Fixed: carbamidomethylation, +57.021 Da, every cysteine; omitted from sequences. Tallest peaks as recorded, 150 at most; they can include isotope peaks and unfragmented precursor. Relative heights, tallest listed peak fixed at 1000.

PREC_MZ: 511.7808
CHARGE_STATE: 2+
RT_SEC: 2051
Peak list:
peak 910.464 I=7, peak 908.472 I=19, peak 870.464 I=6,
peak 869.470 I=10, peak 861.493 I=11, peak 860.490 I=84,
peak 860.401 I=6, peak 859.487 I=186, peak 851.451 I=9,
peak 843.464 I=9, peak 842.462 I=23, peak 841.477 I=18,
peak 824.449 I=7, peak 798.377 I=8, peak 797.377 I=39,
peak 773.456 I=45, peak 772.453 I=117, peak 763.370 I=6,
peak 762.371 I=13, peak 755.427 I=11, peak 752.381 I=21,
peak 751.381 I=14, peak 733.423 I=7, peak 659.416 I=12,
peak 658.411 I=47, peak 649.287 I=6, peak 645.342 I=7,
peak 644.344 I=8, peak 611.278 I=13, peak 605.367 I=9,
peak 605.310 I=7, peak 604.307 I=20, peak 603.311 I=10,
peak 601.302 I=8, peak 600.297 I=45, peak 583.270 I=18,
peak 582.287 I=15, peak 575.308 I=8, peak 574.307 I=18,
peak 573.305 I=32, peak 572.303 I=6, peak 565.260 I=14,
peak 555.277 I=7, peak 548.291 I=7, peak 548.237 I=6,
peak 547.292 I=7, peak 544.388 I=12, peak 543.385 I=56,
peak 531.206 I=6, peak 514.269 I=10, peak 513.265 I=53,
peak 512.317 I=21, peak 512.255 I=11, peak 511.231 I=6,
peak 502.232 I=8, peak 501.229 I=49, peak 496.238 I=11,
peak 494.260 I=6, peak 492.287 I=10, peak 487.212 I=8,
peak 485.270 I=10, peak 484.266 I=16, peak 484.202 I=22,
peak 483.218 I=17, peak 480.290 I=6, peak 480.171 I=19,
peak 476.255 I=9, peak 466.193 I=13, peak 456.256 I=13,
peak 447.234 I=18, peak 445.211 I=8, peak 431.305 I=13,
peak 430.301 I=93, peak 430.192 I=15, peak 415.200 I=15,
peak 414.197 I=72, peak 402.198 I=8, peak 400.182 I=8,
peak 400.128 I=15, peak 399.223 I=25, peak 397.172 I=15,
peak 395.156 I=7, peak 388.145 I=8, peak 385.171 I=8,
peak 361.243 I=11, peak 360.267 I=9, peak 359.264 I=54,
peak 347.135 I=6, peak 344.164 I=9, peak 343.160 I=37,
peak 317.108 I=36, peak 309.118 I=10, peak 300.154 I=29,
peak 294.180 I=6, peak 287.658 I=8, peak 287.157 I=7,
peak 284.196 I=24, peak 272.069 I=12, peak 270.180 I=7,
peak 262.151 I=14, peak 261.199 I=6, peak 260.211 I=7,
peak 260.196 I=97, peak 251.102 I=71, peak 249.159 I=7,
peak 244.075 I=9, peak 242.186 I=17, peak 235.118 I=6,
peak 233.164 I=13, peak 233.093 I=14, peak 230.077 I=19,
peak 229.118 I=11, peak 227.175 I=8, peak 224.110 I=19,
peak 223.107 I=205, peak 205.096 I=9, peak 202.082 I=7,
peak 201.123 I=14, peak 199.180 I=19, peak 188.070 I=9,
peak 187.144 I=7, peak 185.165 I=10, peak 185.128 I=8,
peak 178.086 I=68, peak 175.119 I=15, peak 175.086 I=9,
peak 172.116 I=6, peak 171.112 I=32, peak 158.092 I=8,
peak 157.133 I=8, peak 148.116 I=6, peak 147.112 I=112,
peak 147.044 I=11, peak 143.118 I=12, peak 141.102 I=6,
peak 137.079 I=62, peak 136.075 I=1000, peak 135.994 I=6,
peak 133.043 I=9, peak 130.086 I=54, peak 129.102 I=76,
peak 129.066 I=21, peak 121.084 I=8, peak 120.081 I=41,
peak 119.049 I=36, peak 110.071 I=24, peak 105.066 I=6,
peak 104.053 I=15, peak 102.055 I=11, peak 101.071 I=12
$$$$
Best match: YSNDIAVIK
Confidence: 0.99
Also possible: none found
Bond coverage: 8 of 8 | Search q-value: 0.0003 | Stretches of unproven order: none
Identified fragments:
136.08 immonium Y
223.11 a2
859.49 y8
772.45 y7
147.11 y1
260.20 y2
430.30 y4
860.49 y8 M+1
129.10 y1-H2O
414.20 int. NDIA
251.10 b2
137.08 immonium Y M+1
543.39 y5
359.26 y3
130.09 y1-NH3
658.41 y6
773.46 y7 M+1
343.16 int. NDI
317.11 int. SND
171.11 int. AV
300.15 int. DIA
399.22 int. DIAV
284.20 int. IAV
842.46 y8-NH3
224.11 a2 M+1
230.08 int. ND
480.17 b4
841.48 y8-H2O
242.19 y2-H2O
430.19 int. SNDI
415.20 int. NDIA M+1
233.09 b2-H2O
201.12 int. DI-CO
431.31 y4 M+1
544.39 y5 M+1
659.42 y6 M+1
143.12 int. AV-CO
755.43 y7-NH3
229.12 int. DI
861.49 y8 M+2
843.46 y8-NH3 M+1
360.27 y3 M+1
344.16 int. NDI M+1
185.13 int. IA
157.13 int. IA-CO
202.08 int. SN
148.12 y1 M+1
172.12 int. AV M+1
261.20 y2 M+1
347.14 b3-H2O

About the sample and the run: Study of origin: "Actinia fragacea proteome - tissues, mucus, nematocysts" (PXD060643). The sample was sourced from Actinia fragacea. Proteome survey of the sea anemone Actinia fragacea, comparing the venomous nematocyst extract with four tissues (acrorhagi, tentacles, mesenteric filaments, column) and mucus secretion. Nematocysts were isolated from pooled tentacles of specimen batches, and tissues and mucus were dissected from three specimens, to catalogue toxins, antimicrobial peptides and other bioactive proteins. Sample details: material: nematocysts; extract: SDT buffer protein extract, trypsin digest. The digestion used trypsin. Measured on Q Exactive HF.